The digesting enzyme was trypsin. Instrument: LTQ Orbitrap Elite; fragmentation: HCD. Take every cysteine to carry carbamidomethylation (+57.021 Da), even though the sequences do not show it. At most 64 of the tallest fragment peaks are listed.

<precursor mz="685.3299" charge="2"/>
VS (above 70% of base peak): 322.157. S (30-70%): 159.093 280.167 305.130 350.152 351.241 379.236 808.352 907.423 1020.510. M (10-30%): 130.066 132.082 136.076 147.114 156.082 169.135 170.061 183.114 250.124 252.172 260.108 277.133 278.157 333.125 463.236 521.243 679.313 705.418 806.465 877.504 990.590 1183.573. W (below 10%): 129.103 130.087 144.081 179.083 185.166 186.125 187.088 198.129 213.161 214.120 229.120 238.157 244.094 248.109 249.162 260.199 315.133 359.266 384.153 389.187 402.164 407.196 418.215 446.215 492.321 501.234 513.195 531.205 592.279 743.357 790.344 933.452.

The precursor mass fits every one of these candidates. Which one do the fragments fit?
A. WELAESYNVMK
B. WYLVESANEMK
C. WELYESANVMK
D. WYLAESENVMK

B: WYLVESANEMK.

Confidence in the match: 0.99
What each peak is: {"y(1)-18": 129.10, "y(1)-17": 130.09, "immonium Y": 136.08, "y(1)": 147.11, "immonium W": 159.09, "internal LV-28": 185.17, "internal LV": 213.16, "internal VE": 229.12, "internal NE": 244.09, "y(2)": 278.16, "internal ANE": 315.13, "a(2)": 322.16, "b(2)": 350.15, "y(3)-18": 389.19, "internal ESAN": 402.16, "y(3)": 407.20, "b(3)": 463.24, "y(4)": 521.24, "y(5)": 592.28, "y(6)": 679.31, "y(7)-18": 790.34, "y(7)": 808.35, "y(8)": 907.42, "y(9)": 1020.51, "y(10)": 1183.57}